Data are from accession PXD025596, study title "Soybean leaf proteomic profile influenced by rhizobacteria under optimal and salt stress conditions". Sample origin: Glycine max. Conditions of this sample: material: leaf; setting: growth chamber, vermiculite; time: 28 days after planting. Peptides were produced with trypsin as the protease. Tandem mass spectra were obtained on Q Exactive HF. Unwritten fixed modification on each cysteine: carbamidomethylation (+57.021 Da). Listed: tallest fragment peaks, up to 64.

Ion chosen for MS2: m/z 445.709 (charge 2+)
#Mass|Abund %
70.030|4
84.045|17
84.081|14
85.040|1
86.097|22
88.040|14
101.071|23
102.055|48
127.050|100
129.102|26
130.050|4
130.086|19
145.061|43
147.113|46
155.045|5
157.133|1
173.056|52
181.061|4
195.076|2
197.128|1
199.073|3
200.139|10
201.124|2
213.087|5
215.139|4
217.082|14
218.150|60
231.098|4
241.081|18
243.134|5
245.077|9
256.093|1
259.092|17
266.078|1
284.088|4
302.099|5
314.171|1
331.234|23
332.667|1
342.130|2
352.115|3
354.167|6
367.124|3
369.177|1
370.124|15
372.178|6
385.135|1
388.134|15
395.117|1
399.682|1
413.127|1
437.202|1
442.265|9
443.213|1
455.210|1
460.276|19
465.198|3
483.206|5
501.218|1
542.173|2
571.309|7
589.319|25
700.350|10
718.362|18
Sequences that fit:
1. GDEEELAK, near certain, 99%
Share of listed intensity explained: 78%
Peak assignments:
| m/z | ion |
|---|---|
| 84.045 | immonium E-H2O |
| 84.081 | immonium K-NH3 |
| 86.097 | immonium L/I |
| 88.040 | immonium D |
| 102.055 | immonium E |
| 129.102 | y1-H2O+ |
| 130.086 | y1-NH3+ |
| 145.061 | a2+ |
| 147.113 | y1+ |
| 155.045 | b2-H2O+ |
| 173.056 | b2+ |
| 200.139 | y2-H2O+ |
| 201.124 | y2-NH3+ |
| 215.139 | internal EL-CO |
| 217.082 | internal DE-CO |
| 218.150 | y2+ |
| 231.098 | internal EE-CO |
| 241.081 | internal EE-H2O |
| 243.134 | internal EL |
| 245.077 | internal DE |
| 259.092 | internal EE |
| 284.088 | b3-H2O+ |
| 302.099 | b3+ |
| 314.171 | internal ELA |
| 331.234 | y3+ |
| 354.167 | internal EEL-H2O |
| 370.124 | internal EEE-H2O |
| 372.178 | internal EEL |
| 388.134 | internal EEE |
| 413.127 | b4-H2O+ |
| 442.265 | y4-H2O+ |
| 443.213 | internal EELA |
| 460.276 | y4+ |
| 501.218 | internal EEEL |
| 542.173 | b5-H2O+ |
| 571.309 | y5-H2O+ |
| 589.319 | y5+ |
| 700.350 | y6-H2O+ |
| 718.362 | y6+ |